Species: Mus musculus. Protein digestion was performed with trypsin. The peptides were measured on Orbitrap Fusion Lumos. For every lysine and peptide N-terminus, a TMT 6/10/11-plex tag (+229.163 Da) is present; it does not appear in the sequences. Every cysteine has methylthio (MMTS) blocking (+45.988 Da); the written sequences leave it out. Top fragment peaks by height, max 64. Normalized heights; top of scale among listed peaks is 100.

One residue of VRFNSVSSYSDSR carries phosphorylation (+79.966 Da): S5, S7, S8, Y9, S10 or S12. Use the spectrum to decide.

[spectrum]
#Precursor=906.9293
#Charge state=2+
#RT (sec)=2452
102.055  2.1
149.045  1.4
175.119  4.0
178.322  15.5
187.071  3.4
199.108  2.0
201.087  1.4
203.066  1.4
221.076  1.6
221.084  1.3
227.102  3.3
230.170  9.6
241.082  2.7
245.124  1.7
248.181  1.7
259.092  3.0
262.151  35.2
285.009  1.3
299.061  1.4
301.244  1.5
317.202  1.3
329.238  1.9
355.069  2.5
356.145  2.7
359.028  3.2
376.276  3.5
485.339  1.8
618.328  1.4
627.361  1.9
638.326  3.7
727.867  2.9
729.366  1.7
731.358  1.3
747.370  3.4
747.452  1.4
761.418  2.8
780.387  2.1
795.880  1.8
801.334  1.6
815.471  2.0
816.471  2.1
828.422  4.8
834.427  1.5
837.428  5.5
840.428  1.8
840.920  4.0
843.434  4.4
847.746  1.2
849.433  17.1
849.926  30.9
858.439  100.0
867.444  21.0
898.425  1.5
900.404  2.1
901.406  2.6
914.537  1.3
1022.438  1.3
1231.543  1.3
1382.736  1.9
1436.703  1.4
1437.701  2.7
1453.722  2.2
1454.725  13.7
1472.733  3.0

Localization to S5 is in line with y7 at 801.334 and y8 at 900.404; localization to S7 is not. There is a fit between y7 at 801.334 and y8 at 900.404 and S5, and none between y7 at 801.334 and y8 at 900.404 and S8. When tested against y7 at 801.334 and y8 at 900.404, the placement at S5 holds and the placement at Y9 does not. Result: site S5, VRFNS[+79.9663]VSSYSDSR.

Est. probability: 99%
Marked peaks: 175.12 y1 | 230.17 intact tag | 245.12 y2-NH3 | 262.15 y2 | 301.24 a1 | 329.24 b1 | 485.34 b2 | 801.33 y7 | 815.47 b5-H3PO4 | 900.40 y8 | 914.54 b6-H3PO4 | 1453.72 b11-H3PO4